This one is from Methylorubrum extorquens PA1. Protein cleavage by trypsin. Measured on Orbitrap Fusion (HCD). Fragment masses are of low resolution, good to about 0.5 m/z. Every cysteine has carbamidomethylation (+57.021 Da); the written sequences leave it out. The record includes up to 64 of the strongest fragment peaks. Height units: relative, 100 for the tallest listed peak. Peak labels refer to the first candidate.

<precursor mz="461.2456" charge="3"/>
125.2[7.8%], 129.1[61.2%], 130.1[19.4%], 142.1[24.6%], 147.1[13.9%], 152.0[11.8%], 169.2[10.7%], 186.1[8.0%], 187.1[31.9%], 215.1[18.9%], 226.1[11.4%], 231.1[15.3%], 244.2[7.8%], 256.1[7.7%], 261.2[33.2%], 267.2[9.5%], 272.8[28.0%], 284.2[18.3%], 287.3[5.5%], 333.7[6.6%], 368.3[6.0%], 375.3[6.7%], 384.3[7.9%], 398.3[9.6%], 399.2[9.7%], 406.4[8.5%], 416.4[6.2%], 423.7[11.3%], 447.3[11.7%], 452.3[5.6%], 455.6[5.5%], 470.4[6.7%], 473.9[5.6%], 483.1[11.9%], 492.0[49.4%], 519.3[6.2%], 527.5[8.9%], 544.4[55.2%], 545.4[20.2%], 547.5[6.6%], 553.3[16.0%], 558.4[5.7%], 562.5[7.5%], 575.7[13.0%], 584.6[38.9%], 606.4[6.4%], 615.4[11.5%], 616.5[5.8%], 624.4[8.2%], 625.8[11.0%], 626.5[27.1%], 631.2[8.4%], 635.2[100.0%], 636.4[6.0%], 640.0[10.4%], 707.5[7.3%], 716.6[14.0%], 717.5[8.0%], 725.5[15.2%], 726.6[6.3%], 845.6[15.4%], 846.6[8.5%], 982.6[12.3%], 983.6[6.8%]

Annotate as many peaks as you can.
y1-H2O 129.1, y1 147.1, a2 187.1, b2 215.1, y2 261.2, y4(2+) 272.8, b6(2+) 333.7, y7(2+) or y11(3+) 423.7, y3 447.3, precursor-H2O(3+) 455.6, y8(2+) 492.0, b5-H2O 519.3, y4 544.4, y4 13C 545.4, y10(2+) 584.6, y5 615.4, y5 13C 616.5, y11(2+) 635.2, y6 716.6, y6 13C 717.5, y7 845.6, y7 13C 846.6, y8 982.6, y8 13C 983.6

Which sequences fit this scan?
- LTGKHETAPWNK (0.99)